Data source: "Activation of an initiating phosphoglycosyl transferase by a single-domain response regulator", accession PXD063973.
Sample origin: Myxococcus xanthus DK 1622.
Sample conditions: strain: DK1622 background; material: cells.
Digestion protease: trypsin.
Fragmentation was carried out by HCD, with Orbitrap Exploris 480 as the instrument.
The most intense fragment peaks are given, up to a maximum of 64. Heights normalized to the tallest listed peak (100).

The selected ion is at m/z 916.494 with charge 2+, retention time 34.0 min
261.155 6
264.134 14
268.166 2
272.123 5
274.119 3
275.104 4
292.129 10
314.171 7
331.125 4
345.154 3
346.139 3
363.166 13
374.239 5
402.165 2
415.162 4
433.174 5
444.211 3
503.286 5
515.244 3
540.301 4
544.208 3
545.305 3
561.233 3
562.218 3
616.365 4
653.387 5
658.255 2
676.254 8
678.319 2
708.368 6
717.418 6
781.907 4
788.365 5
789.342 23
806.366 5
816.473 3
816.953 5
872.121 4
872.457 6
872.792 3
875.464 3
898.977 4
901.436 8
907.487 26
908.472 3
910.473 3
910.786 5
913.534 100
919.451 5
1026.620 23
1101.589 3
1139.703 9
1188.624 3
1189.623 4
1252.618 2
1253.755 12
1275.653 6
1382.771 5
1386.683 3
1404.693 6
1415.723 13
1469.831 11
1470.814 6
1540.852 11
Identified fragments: y3 261.16; y4 374.24; y5 503.29; y6 616.37; y7 717.42; y9 913.53; y10 1026.62; y11 1139.70; y12 1253.76; y14 1469.83; y15 1540.85; b2 292.13; b3 363.17; b7 806.37; b8 919.45; b2-H2O 274.12; b2-NH3 275.10; b3-H2O 345.15; b3-NH3 346.14; b4-NH3 433.17; b5-H2O 561.23; b5-NH3 562.22; b6-NH3 676.25; b7-NH3 789.34; b8-H2O 901.44; a2 264.13; p-H2O++ 907.49; internal SEN 331.13; internal ASEN 402.17; internal SENL 444.21; internal PVTLE 540.30; internal PVTLEL 653.39
First choice: QYASENLIPVTLELGGK
Est. probability: 0.99
Competing matches: none
Calculated mass: 1830.9727 Da
Explained intensity: 71%
Cleavages seen: 11 of 16
Taxon: Myxococcus xanthus
Precursor neutral mass: 1830.973 Da
Termini: one end was not made by the enzyme
Residues the ladder does not order: Q1-Y2, S4-E5, P9-V10, G15-K17